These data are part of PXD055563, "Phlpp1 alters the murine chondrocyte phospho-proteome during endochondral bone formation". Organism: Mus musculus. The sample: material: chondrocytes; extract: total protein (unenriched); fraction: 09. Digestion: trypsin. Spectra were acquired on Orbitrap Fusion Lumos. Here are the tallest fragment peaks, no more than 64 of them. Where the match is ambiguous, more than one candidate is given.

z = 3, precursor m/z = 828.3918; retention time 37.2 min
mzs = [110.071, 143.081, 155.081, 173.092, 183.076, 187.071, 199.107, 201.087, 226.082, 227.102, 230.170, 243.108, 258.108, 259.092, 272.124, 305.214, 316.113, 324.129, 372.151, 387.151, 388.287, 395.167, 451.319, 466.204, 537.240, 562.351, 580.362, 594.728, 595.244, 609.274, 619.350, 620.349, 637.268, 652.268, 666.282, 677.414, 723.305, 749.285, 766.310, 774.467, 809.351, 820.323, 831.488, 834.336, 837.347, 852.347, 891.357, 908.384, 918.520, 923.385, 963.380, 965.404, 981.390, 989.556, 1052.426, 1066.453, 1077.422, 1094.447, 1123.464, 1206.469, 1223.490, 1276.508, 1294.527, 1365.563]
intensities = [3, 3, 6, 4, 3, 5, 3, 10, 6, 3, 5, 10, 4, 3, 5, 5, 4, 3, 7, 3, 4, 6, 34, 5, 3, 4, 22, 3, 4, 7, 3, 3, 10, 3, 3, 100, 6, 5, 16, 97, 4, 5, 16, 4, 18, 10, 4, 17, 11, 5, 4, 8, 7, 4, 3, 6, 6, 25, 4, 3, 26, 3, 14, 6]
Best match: NQEAGHEAAGEEAAEASGPPEK[+304.2071] - 99%
Modifications: a TMTpro tag on K22
Formula: C96[13C]7H160N28[15N]2O41
Error: +0.1 ppm
Backbone bonds with an ion: 18 of 21
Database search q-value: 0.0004
Protein: Cell growth-regulating nucleolar protein (Lyar, Q08288)
Protein positions: 223-244
Annotated peaks: {"451.319": "y1 +K[+304.2071]", "580.362": "y2 +E", "677.414": "y3 +P", "774.467": "y4 +P", "831.488": "y5 +G", "918.520": "y6 +S", "989.556": "y7 +A", "243.108": "b2 +NQ", "372.151": "b3 +E", "637.268": "b6 +AGH", "766.310": "b7 +E", "837.347": "b8 +A", "908.384": "b9 +A", "965.404": "b10 +G", "1094.447": "b11 +E", "1223.490": "b12 +E", "1294.527": "b13 +A", "1365.563": "b14 +A", "562.351": "y2-18", "226.082": "b2-17", "749.285": "b7-17", "820.323": "b8-17", "891.357": "b9-17", "1077.422": "b11-17", "1206.469": "b12-17", "1276.508": "b13-18", "609.274": "a6", "809.351": "a8", "1066.453": "a11", "143.081": "internal AA", "155.081": "internal GP", "173.092": "internal EA-28", "183.076": "internal EA-18", "187.071": "internal GE", "199.107": "internal PE-28", "201.087": "internal EA", "227.102": "internal PE", "258.108": "internal QE", "259.092": "internal EE", "272.124": "internal EAA", "316.113": "internal GEE", "324.129": "internal GHE", "387.151": "internal AGEE", "395.167": "internal EAGH", "110.071": "immonium H", "305.214": "cleaved tag"}